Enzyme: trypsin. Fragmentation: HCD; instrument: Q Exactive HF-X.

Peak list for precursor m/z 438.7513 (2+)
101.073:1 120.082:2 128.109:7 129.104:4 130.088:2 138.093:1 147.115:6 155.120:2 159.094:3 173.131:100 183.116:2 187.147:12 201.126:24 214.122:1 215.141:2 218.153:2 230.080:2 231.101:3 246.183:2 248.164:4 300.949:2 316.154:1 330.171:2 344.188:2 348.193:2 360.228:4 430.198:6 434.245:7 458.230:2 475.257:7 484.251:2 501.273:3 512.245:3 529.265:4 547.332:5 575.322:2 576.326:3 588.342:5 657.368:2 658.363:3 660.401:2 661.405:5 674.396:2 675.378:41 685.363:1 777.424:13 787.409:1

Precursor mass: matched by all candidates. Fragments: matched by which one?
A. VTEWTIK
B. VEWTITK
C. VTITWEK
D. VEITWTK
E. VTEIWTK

It is E, VTEIWTK.

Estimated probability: 99%
Peak identities: y1-H2O = 129.104 | y1-NH3 = 130.088 | y1 = 147.115 | Imm-W = 159.094 | a2 = 173.131 | b2-H2O = 183.116 | b2 = 201.126 | int TE = 231.101 | y2 = 248.164 | b3 = 330.171 | int TEI = 344.188 | y3 = 434.245 | y4 = 547.332 | y5-H2O = 658.363 | y6 = 777.424